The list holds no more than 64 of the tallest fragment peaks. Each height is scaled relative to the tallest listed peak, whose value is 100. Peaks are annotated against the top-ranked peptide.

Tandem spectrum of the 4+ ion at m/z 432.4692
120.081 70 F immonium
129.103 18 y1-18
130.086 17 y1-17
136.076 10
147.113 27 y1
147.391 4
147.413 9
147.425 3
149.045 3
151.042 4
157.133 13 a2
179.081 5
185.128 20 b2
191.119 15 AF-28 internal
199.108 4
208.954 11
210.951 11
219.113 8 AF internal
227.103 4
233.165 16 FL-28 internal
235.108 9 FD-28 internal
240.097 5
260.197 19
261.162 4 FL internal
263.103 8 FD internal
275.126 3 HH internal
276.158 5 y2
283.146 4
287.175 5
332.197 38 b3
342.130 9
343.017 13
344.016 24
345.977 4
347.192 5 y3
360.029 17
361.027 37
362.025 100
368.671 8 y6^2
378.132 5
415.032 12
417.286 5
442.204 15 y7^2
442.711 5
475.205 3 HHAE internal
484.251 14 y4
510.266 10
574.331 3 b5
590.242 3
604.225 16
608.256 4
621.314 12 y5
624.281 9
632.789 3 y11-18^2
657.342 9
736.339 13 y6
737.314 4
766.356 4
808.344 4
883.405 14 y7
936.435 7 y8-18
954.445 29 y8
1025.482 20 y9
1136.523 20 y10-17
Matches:
1. LAFLEQAAFDHHAEK	almost certain
Theoretical neutral mass: 1725.8475 Da
Error: +0.1 ppm
Intensity explained: 52%
Backbone bonds with an ion: 12 of 14
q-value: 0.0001
Species: Trichoplusia ni

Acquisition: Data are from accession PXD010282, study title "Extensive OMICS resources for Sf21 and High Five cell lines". The study covers Spodoptera frugiperda and Trichoplusia ni. Experimental condition: strain: High Five; material: cells; extract: tryptic peptides, high pH reversed-phase prefractionated; method: MaxQuant Andromeda peak list, HCD FTMS. The digestion used trypsin. Where isotope peaks gave a fragment's charge, it was converted to its singly charged m/z.